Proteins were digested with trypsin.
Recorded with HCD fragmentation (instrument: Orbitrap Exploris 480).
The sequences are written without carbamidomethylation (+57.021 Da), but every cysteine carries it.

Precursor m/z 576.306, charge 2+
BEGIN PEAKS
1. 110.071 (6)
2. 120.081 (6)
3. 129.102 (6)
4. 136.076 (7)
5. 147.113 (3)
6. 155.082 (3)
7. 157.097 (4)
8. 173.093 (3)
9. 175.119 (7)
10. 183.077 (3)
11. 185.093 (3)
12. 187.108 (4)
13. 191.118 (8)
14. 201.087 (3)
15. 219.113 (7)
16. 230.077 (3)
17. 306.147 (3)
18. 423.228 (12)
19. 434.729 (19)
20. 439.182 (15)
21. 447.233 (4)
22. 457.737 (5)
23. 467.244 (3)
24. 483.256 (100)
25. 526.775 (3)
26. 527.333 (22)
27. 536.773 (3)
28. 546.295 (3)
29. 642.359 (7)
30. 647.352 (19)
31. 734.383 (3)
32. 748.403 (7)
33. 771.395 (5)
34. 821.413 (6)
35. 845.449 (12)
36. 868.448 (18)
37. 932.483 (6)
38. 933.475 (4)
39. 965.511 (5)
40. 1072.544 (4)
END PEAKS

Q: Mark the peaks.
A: 155.082: internal-GP | 157.097: internal-SP-CO | 175.119: y1 | 185.093: internal-SP | 187.108: b2 | 434.729: y8 2+ | 439.182: internal-PPEN[Deamidated] | 483.256: y9 2+ | 526.775: y10 2+ | 527.333: y5 | 642.359: y6 | 771.395: y7 | 868.448: y8 | 965.511: y9

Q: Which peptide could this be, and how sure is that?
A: {"VSPPEN[Deamidated]GPVVR": "confident, 99%"}

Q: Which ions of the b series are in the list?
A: b2.

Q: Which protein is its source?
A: Protein PRRC2B (Prrc2b, Q7TPM1), residues 561 to 571.